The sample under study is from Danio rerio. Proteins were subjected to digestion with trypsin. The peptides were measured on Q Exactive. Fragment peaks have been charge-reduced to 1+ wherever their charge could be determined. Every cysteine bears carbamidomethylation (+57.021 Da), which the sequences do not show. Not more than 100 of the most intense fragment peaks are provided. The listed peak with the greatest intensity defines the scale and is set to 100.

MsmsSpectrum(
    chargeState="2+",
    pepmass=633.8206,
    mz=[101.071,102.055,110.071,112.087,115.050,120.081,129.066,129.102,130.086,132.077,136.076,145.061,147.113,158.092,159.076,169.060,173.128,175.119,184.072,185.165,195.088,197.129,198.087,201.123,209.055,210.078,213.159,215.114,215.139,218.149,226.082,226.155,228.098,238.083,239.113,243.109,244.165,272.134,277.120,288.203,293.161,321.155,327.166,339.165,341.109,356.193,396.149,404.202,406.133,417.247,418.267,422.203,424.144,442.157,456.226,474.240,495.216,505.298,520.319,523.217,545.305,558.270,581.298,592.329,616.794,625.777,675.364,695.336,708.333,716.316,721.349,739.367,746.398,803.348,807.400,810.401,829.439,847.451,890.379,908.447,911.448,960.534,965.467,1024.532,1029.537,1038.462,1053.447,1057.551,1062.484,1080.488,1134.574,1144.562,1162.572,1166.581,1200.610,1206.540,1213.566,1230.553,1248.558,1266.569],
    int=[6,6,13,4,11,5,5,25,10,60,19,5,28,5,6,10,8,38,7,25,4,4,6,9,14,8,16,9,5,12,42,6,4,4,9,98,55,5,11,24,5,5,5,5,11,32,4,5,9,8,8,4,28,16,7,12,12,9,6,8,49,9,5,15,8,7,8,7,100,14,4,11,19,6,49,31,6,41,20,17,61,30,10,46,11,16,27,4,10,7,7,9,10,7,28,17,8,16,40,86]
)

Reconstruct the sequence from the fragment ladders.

The precursor is at m/z 633.8206, its charge is 2+, and its neutral mass is 1265.627 Da.

In the y series, reading runs from the C-terminus and begins at water plus a proton (19.018):
y1 147.113: +128.095 = K
y2 218.149: +71.036 = A
y4 418.267: +200.118 = a mass that would fit L/I + S, or T + V
y5 505.298: +87.031 = S
y6 592.329: +87.031 = S
y7 739.367: +147.038 = M(+15.99)
y8 810.401: +71.034 = A
y9 911.448: +101.047 = T
y10 1024.532: +113.084 = L/I
Remaining mass between the last y ion and MH+: 242.10 = a mass that would fit N + Q

b ladder as read from the N-terminus, with a proton (1.007) as the base:
b2 243.109: +242.102 = a mass that would fit N + Q
b3 356.193: +113.084 = L/I

These steps get as far as {242.102}LTAM[+15.9949]SS{200.118}AK, leaving the gaps open. Mass does not tell L from I, so L stands for either.

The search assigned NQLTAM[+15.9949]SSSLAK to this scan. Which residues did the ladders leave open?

NQ weighs 242.102, for the gap of 242.102.
SL weighs 200.116, for the gap of 200.118.
Whole peptide: calculated 1265.629 Da, measured 1265.627.

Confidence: 0.99
Matched peaks: 101.071: imm(Q) | 129.102: y1-H2O | 130.086: y1-NH3 | 147.113: y1 | 201.123: y2-NH3 | 215.114: a2 | 218.149: y2 | 226.082: b2-NH3 | 243.109: b2 | 339.165: b3-NH3 | 356.193: b3 | 418.267: y4 | 456.226: y9++ | 505.298: y5 | 592.329: y6 | 675.364: y7-CH4SO | 721.349: y7-H2O | 739.367: y7 | 810.401: y8 | 847.451: y9-CH4SO | 911.448: y9 | 960.534: y10-CH4SO | 1024.532: y10 | 1134.574: y11-H2O